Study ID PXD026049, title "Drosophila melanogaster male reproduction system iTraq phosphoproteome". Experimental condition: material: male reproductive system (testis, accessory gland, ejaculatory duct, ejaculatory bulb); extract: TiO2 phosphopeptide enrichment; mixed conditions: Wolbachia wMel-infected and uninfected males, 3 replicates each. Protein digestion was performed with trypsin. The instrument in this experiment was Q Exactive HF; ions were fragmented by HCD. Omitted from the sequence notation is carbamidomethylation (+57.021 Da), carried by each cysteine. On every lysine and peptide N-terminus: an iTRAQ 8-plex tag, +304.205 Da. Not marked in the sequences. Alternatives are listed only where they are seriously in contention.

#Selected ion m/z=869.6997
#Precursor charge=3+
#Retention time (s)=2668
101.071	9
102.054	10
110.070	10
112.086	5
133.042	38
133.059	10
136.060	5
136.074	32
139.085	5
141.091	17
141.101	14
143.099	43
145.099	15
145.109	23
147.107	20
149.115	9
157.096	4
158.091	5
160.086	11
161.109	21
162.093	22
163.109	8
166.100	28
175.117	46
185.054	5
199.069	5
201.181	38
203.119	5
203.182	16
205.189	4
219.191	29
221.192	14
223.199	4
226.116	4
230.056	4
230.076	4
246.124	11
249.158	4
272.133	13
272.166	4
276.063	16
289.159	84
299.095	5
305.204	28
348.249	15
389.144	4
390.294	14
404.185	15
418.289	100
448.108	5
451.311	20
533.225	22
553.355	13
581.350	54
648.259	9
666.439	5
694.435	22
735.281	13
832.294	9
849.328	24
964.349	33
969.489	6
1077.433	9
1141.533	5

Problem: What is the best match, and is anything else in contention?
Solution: {"IYICDGDNDCLDNSDEDNR": "secure, 99%"}

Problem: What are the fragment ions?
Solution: 418.289 b1; 289.159 y2; 581.350 b2; 175.117 y1; 133.042 immonium C(cam); 964.349 y8; 136.074 immonium Y; 849.328 y7; 533.225 y4; 694.435 b3; 276.063 int. CD; 404.185 y3; 390.294 a1; 553.355 a2; 272.133 y2-NH3; 735.281 y6; 102.054 immonium E; 1077.433 y9; 832.294 y7-NH3; 969.489 b5; 448.108 int. CDGD; 112.086 immonium R-NH3; 1141.533 b7; 666.439 a3; 158.091 y1-NH3; 389.144 int. ICD; 230.076 int. DN

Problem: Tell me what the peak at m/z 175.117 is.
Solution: The peak at m/z 175.117 belongs to y1, i.e. the last residue (R), charge 1+.

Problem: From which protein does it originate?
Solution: Megalin, isoform A (mgl, A8JTM7), residues 3051 to 3069.